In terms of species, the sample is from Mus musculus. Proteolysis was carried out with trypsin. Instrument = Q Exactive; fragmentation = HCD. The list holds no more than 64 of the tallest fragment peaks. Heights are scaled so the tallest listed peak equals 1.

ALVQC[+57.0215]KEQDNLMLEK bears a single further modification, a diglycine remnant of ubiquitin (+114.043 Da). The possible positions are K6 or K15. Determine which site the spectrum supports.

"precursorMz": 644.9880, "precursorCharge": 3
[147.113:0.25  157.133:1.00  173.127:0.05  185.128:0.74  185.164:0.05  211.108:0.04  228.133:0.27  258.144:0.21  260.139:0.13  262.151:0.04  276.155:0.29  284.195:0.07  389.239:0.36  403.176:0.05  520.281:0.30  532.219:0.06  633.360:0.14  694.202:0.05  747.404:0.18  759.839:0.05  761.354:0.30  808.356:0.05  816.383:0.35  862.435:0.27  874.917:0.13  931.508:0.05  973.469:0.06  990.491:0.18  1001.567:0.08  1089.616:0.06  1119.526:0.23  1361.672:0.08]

The modification must be on K6, not on K15, to fit y2 at 276.155, y3 at 389.239 and y4 at 520.281. So it is K6: ALVQC[+57.0215]K[+114.0429]EQDNLMLEK.

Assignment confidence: almost certain
What each peak is: a2 157.133 | b2 185.128 | y3 389.239 | y12-H2O++ 816.383 | y4 520.281 | y11++ 761.354 | y2 276.155 | y7 862.435 | int(VQ) 228.133 | y1 147.113 | y9 1119.526 | y2-H2O 258.144 | y8 990.491 | y6 747.404 | y5 633.360 | y13++ 874.917 | y10 1361.672 | b3 284.195 | y8-NH3 973.469 | int(C[+57.0215]K[+114.0429]E) 532.219 | int(C[+57.0215]K[+114.0429]) 403.176